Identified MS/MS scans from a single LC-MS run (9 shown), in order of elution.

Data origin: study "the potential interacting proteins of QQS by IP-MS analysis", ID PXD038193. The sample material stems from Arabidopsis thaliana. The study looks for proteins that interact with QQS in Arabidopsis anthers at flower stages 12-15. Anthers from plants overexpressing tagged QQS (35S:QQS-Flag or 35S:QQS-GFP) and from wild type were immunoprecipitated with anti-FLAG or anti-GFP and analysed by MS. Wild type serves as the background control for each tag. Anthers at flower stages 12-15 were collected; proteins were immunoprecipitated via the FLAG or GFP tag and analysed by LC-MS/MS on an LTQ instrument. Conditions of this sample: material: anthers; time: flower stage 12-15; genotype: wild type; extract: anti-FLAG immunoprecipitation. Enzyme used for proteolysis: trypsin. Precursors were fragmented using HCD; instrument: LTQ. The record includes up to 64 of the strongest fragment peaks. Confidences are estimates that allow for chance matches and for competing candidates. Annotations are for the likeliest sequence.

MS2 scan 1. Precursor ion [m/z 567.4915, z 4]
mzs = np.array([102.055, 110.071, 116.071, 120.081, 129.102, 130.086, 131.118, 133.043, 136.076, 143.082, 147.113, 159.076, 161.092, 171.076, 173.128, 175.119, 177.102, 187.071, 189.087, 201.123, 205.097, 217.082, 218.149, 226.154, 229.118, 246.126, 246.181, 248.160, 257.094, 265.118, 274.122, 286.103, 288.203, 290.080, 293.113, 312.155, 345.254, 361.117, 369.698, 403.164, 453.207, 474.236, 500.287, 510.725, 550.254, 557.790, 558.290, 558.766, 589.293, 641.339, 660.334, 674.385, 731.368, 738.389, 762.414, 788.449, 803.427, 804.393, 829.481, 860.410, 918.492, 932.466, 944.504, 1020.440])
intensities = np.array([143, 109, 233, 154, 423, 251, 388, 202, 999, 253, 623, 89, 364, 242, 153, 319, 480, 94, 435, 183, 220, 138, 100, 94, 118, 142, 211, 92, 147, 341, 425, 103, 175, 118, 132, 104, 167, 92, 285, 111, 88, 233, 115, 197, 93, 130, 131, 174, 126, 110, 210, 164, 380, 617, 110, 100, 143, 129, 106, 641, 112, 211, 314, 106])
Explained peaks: 175.119 -> y1 +R; 288.203 -> y2 +L; 641.339 -> y5 +SEH; 738.389 -> y6 +P; 369.698 -> y6 2+; 293.113 -> b2 +YE; 265.118 -> a2; 102.055 -> E immonium; 110.071 -> H immonium; 133.043 -> C(cam) immonium; 136.076 -> Y immonium
Proposed sequence: YETRPSC[+57.0215]DGDSC[+57.0215]TPSEHLR (confidence 90%)
Calculated mass: 2265.9379 Da
Bonds covered: 5 of 18
Order taken from the database: Y1-E2, T3-T13, S15-H17

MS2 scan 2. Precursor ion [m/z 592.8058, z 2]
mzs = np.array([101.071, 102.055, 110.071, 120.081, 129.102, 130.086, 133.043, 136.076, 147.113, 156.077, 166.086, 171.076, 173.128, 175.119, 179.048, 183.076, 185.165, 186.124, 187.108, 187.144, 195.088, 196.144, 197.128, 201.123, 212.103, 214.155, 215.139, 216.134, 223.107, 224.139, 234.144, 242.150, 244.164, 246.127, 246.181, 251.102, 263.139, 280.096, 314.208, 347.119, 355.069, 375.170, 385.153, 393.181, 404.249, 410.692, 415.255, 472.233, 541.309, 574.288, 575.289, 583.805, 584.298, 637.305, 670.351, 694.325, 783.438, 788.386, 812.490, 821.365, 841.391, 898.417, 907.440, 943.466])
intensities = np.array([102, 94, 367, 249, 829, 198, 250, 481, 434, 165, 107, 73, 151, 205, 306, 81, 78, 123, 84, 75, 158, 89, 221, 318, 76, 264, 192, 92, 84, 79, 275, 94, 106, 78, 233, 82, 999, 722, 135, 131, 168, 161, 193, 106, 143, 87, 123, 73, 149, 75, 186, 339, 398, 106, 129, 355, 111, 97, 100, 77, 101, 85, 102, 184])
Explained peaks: 147.113 -> y1 +K; 234.144 -> y2 +S; 404.249 -> y4 +GI; 541.309 -> y5 +H; 670.351 -> y6 +E; 783.438 -> y7 +L; 943.466 -> y8 +C[+57.0215]; 472.233 -> y8 2+; 242.150 -> b2 +QL; 129.102 -> y1-H2O; 130.086 -> y1-NH3; 216.134 -> y2-H2O; 224.139 -> b2-H2O; 385.153 -> b3-NH3; 821.365 -> b7-NH3; 410.692 -> b7-H2O 2+; 101.071 -> a1; 214.155 -> a2; 583.805 -> p-H2O 2+; 584.298 -> p-NH3 2+; 102.055 -> E immonium; 110.071 -> H immonium; 133.043 -> C(cam) immonium
Proposed sequence: QLC[+57.0215]LEHGISK (confidence 99%)
Calculated mass: 1183.6019 Da
Bonds covered: 7 of 9
Order taken from the database: Q1-L2, G7-I8

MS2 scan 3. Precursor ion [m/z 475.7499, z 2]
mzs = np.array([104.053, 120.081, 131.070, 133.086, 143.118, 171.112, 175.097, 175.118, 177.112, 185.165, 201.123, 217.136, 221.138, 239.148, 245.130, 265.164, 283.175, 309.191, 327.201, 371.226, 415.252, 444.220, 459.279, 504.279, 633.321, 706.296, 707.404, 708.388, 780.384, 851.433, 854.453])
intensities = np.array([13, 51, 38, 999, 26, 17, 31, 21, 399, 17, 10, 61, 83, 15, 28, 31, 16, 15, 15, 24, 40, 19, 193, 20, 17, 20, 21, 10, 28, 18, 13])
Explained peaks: 175.118 -> y1 +R; 504.279 -> y4 +LSE; 633.321 -> y5 +E; 780.384 -> y6 +F; 851.433 -> y7 +A; 171.112 -> b2 +VA; 143.118 -> a2; 120.081 -> F immonium
Proposed sequence: VAFELSER (confidence 90%)
Calculated mass: 949.4869 Da
Bonds covered: 5 of 7
Order taken from the database: L5-E7

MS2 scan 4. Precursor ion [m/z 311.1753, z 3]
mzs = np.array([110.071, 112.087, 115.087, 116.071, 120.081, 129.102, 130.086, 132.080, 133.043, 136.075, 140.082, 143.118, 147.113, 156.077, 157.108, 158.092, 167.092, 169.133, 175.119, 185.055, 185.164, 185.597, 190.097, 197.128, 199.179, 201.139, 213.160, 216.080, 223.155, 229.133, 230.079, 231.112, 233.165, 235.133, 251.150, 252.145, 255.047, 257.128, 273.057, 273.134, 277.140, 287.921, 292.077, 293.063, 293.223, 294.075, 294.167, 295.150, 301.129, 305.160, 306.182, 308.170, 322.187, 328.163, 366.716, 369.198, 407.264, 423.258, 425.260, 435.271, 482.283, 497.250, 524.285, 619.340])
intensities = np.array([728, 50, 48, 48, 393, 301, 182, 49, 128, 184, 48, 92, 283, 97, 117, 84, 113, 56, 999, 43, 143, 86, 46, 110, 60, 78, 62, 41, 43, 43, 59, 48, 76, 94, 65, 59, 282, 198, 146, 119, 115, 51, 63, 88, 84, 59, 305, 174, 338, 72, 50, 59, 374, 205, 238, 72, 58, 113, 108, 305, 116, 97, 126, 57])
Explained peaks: 175.119 -> y1 +R; 322.187 -> y2 +F; 435.271 -> y3 +L; 301.129 -> b2 +HY; 497.250 -> b4 +PV; 157.108 -> y1-H2O; 158.092 -> y1-NH3; 305.160 -> y2-NH3; 273.134 -> a2; 169.133 -> int. PV-CO; 185.164 -> int. VL-CO; 197.128 -> int. PV; 213.160 -> int. VL; 110.071 -> H immonium; 112.087 -> R-NH3 immonium; 120.081 -> F immonium; 136.075 -> Y immonium
Proposed sequence: HYPVLFR (confidence 90%)
Calculated mass: 930.5076 Da
Bonds covered: 4 of 6
Order taken from the database: H1-Y2, P3-V4

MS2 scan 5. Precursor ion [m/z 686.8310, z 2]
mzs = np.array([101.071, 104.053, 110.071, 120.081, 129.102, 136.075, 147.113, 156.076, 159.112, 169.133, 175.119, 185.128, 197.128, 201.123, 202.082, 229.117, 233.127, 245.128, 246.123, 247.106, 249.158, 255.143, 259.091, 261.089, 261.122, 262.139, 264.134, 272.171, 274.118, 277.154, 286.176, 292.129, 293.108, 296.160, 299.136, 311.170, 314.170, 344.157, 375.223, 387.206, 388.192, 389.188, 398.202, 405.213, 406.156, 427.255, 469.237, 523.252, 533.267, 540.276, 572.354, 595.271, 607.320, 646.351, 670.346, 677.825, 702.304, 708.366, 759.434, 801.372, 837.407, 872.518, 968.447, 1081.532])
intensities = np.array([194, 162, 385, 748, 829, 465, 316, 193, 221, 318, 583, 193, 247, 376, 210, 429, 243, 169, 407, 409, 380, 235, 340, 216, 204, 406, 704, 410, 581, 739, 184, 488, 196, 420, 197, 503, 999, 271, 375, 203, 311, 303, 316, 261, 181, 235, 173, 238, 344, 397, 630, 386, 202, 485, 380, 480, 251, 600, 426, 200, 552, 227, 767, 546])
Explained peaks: 175.119 -> y1 +R; 272.171 -> y2 +P; 607.320 -> y5 +TAY; 708.366 -> y6 +T; 837.407 -> y7 +E; 968.447 -> y8 +M; 1081.532 -> y9 +I; 292.129 -> b2 +QY; 405.213 -> b3 +I; 255.143 -> y2-NH3; 274.118 -> b2-H2O; 387.206 -> b3-H2O; 101.071 -> a1; 264.134 -> a2; 677.825 -> p-H2O 2+; 104.053 -> M immonium; 136.075 -> Y immonium
Proposed sequence: QYIMETTAYPR (confidence 99%)
Calculated mass: 1371.6493 Da
Bonds covered: 7 of 10
Order taken from the database: Q1-Y2, T7-Y9

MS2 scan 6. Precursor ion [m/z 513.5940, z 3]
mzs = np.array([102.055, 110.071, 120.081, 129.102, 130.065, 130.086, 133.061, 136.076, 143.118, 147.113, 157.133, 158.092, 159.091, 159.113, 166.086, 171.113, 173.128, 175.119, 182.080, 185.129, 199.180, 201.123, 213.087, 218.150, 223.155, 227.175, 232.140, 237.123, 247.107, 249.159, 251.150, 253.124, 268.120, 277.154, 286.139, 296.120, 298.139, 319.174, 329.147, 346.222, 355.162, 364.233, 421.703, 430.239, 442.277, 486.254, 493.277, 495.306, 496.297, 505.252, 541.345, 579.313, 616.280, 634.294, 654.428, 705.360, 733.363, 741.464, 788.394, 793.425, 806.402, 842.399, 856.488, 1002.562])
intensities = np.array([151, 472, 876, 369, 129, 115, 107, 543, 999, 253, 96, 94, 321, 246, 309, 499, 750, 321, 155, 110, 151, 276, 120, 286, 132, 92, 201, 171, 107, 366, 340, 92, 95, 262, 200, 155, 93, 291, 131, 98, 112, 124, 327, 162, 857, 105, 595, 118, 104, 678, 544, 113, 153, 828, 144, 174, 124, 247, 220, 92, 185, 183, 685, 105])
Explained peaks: 175.119 -> y1 +R; 232.140 -> y2 +G; 319.174 -> y3 +S; 505.252 -> y4 +W; 634.294 -> y5 +E; 733.363 -> y6 +V; 251.150 -> b2 +HL; 364.233 -> b3 +L; 493.277 -> b4 +E; 705.360 -> b6 +PD; 806.402 -> b7 +T; 158.092 -> y1-NH3; 616.280 -> y5-H2O; 346.222 -> b3-H2O; 788.394 -> b7-H2O; 223.155 -> a2; 102.055 -> E immonium; 110.071 -> H immonium; 159.091 -> W immonium
Proposed sequence: HLLEPDTVEWSGR (confidence 99%)
Calculated mass: 1537.7525 Da
Bonds covered: 10 of 12
Order taken from the database: H1-L2, P5-D6
Looks chimeric with: AVDSLVPIGR (2+), giving 171.113 -> b2; 286.139 -> b3; 442.277 -> y4; 486.254 -> b5; 541.345 -> y5; 654.428 -> y6; 741.464 -> y7; 856.488 -> y8

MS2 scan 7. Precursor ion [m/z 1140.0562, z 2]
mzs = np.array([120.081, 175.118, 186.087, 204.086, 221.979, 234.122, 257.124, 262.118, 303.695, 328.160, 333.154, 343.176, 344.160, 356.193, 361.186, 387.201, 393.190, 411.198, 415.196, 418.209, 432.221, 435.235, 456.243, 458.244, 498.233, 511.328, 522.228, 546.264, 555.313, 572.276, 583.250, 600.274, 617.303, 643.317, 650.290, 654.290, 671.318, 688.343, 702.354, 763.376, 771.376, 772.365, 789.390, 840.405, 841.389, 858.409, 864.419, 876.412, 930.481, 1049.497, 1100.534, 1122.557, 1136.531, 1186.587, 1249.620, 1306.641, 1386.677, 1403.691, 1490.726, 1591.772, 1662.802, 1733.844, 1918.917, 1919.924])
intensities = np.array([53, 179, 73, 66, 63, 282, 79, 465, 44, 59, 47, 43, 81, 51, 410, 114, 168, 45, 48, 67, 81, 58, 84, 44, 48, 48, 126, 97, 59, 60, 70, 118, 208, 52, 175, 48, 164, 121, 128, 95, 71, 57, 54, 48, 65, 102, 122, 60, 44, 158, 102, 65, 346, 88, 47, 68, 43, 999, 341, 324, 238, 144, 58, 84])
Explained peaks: 175.118 -> y1 +R; 393.190 -> y3 +SM; 522.228 -> y4 +E; 650.290 -> y5 +Q; 763.376 -> y6 +I; 864.419 -> y7 +T; 1049.497 -> y9 +GQ; 1136.531 -> y10 +S; 1249.620 -> y11 +I; 1306.641 -> y12 +G; 1403.691 -> y13 +P; 702.354 -> y13 2+; 1490.726 -> y14 +S; 1591.772 -> y15 +T; 1662.802 -> y16 +A; 1733.844 -> y17 +A; 1918.917 -> y19 +GQ; 262.118 -> b2 +NF; 361.186 -> b3 +V; 418.209 -> b4 +G; 546.264 -> b5 +Q; 617.303 -> b6 +A; 688.343 -> b7 +A; 789.390 -> b8 +T; 876.412 -> b9 +S; 1386.677 -> y13-NH3; 343.176 -> b3-H2O; 344.160 -> b3-NH3; 600.274 -> b6-NH3; 671.318 -> b7-NH3; 771.376 -> b8-H2O; 772.365 -> b8-NH3; 858.409 -> b9-H2O; 234.122 -> a2; 186.087 -> int. GQ; 257.124 -> int. GQA; 328.160 -> int. GQAA; 356.193 -> int. VGQA; 432.221 -> int. FVGQ; 120.081 -> F immonium; 1919.924 -> y19 iso1
Proposed sequence: NFVGQAATSPGISGQTIQESMR (confidence 99%)
Calculated mass: 2278.1012 Da
Bonds covered: 18 of 21
Order taken from the database: N1-F2, G14-Q15, S20-M21

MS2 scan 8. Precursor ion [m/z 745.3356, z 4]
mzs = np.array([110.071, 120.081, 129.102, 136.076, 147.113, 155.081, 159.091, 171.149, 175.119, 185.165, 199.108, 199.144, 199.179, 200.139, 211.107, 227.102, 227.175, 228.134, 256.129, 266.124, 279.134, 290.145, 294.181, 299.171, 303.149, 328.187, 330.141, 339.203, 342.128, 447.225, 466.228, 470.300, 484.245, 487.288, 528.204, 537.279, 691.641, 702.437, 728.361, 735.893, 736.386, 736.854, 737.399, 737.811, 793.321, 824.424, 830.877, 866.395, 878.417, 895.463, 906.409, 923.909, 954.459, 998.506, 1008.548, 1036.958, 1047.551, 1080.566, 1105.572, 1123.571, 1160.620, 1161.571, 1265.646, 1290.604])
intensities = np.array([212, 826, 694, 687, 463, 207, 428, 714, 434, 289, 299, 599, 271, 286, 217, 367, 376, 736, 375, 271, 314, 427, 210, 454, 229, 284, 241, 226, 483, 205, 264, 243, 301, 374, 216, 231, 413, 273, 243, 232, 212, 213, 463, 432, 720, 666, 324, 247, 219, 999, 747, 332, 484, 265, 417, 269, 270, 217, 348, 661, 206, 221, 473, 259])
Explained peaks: 147.113 -> y1 +K; 294.181 -> y2 +F; 728.361 -> y6; 954.459 -> y8 +PE; 830.877 -> y14 2+; 866.395 -> y15 2+ +A; 923.909 -> y16 2+ +D; 1036.958 -> y18 2+ +PE; 691.641 -> y18 3+; 266.124 -> b3 +AGH; 793.321 -> b7; 906.409 -> b8 +L; 129.102 -> y1-H2O; 878.417 -> a8; 342.128 -> int. PED; 110.071 -> H immonium; 120.081 -> F immonium; 136.076 -> Y immonium; 159.091 -> W immonium
Proposed sequence: AGHPEWDLPEDAGEYNDKPEETGFFK (confidence 90%)
Calculated mass: 2977.3042 Da
Bonds covered: 10 of 25
Order taken from the database: A1-H3, P4-D7, P9-E10, G13-K18, P19-E20, E21-F24

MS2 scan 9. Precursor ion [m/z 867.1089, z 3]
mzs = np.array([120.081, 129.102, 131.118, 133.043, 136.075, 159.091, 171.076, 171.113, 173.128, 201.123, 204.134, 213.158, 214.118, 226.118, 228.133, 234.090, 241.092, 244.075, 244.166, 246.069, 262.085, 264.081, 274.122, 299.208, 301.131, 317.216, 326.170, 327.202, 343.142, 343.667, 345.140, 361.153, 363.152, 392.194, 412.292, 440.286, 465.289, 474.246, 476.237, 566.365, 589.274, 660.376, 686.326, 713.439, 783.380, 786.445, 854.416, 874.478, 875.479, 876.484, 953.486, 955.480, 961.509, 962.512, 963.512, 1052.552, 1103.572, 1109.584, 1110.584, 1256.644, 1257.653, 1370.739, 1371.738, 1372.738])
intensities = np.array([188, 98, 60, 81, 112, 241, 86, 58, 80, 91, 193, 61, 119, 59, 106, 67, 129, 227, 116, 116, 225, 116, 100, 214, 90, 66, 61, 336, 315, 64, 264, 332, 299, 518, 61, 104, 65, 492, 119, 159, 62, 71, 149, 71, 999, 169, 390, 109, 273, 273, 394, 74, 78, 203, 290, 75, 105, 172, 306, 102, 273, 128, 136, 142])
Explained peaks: 474.246 -> y4; 589.274 -> y5 +D; 686.326 -> y6 +P; 343.667 -> y6 2+; 783.380 -> y7 +P; 392.194 -> y7 2+; 854.416 -> y8 +A; 953.486 -> y9 +V; 1052.552 -> y10 +V; 171.113 -> b2 +IG; 228.133 -> b3 +G; 327.202 -> b4 +V; 440.286 -> b5 +I; 660.376 -> b7 +GY; 1103.572 -> b11; 299.208 -> a4; 412.292 -> a5; 214.118 -> int. GGV; 136.075 -> Y immonium; 159.091 -> W immonium
Proposed sequence: IGGVIGYDNTLWNGSVVAPPDAPMR (confidence 98%)
Calculated mass: 2598.2901 Da
Bonds covered: 13 of 24
Order taken from the database: I1-G2, G6-Y7, D8-L11, W12-S15, A22-R25